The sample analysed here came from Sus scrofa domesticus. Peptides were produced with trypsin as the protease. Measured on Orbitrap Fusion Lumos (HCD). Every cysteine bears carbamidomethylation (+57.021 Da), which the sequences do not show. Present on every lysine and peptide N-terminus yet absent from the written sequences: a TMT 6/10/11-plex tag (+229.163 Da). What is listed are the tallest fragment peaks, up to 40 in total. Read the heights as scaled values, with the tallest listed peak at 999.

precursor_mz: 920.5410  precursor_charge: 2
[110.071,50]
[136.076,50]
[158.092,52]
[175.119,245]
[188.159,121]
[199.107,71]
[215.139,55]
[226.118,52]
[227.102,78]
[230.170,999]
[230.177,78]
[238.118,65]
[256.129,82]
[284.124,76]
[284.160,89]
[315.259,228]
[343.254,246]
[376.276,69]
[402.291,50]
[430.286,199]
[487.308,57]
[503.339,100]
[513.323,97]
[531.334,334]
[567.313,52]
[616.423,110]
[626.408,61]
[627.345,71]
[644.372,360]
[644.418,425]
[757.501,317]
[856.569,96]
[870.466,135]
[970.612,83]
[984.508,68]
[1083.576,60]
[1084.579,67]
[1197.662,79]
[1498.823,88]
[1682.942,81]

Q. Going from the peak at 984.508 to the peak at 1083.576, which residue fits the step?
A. The peaks are 99.068 apart, matching valine (V) with residue mass 99.068.

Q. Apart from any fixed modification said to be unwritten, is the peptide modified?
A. Nope.

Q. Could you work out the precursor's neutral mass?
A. 1839.067 Da, calculated as (m/z − 1.00728) × 2.

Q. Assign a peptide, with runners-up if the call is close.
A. LSTLLVNPEGPTLTR
Probability: 99%

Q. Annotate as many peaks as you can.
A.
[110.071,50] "?"
[136.076,50] "?"
[158.092,52] "y1-NH3"
[175.119,245] "y1"
[188.159,121] "?"
[199.107,71] "internal PT"
[215.139,55] "internal TL"
[226.118,52] "?"
[227.102,78] "internal PE"
[230.170,999] "whole tag"
[230.177,78] "?"
[238.118,65] "internal GPT-H2O"
[256.129,82] "internal GPT"
[284.124,76] "internal PEG"
[284.160,89] "?"
[315.259,228] "a1"
[343.254,246] "b1"
[376.276,69] "?"
[402.291,50] "a2"
[430.286,199] "b2"
[487.308,57] "?"
[503.339,100] "a3"
[513.323,97] "b3-H2O"
[531.334,334] "b3"
[567.313,52] "?"
[616.423,110] "a4"
[626.408,61] "b4-H2O"
[627.345,71] "y6-NH3"
[644.372,360] "y6"
[644.418,425] "b4"
[757.501,317] "b5"
[856.569,96] "b6"
[870.466,135] "y8"
[970.612,83] "b7"
[984.508,68] "y9"
[1083.576,60] "y10"
[1084.579,67] "y10 isotope"
[1197.662,79] "?"
[1498.823,88] "?"
[1682.942,81] "?"

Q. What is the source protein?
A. Fatty acid synthase (A0A4X1U8L3), residues 2248 to 2262 (other genes whose proteins hold it: 8).